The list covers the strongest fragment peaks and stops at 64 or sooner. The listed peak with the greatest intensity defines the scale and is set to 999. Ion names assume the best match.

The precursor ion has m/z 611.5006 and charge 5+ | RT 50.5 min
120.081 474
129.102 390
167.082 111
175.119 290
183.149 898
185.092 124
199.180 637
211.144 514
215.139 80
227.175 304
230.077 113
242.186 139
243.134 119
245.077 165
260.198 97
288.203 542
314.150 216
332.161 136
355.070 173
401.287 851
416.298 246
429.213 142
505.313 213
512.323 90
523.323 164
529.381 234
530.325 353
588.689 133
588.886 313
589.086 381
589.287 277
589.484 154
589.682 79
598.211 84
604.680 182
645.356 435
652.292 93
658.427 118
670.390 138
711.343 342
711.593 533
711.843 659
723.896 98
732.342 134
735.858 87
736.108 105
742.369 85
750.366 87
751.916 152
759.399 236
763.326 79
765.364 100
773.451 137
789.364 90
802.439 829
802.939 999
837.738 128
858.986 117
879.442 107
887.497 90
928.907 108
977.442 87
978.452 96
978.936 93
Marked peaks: 416.298 [y3]; 529.381 [y4]; 658.427 [y5]; 773.451 [y6]; 887.497 [y7]; 588.886 [y25^5]; 211.144 [b2]; 129.102 [y1-H2O]; 183.149 [a2]; 120.081 [immonium F]; 589.086 [y25^5 13C]; 589.287 [y25^5 13C2]; 589.484 [y25^5 13C3]
Top hit: LPPSFPGN[Deamidated]KDELMQHMDEVNDELIRK
How sure: less likely
Next best: LPPSFPGNKDELMQ[Deamidated]HMDEVNDELIRK (less likely); LPPSFPGNKDELMQHMDEVN[Deamidated]DELIRK (less likely)
Neutral mass: 3052.467 Da

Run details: Material from Homo sapiens was analysed. The proteins had been digested by trypsin. Fragmentation method: HCD.